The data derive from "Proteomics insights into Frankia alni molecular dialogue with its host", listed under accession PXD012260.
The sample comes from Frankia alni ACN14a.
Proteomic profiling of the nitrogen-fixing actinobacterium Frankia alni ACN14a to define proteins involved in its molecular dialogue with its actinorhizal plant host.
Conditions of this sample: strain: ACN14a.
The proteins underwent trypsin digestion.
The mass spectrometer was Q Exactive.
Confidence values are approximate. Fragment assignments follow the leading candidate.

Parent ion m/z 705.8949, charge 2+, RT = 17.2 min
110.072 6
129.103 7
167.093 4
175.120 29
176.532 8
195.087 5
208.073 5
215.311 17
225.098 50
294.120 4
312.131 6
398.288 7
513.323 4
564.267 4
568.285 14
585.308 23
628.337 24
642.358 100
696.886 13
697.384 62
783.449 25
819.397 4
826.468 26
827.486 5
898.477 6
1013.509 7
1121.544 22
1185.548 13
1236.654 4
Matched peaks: 175.120: y1, 585.308: y5, 783.449: y7, 898.477: y8, 1013.509: y9, 398.288: b3, 513.323: b4, 628.337: b5, 826.468: b7, 1236.654: b11, 568.285: y5-17, 696.886: prec-18(2+), 697.384: prec-17(2+)
Proposed peptide: KLRDDVVPQANR
Match confidence: 90%
Modified residues: none; Molecular formula: C59H103N21O19; Bond coverage: 5 of 11; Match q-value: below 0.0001; Source protein: Integral membrane export protein (FRAAL1424, Q0RQU1); Species: Frankia alni; Neutral mass: 1409.775 Da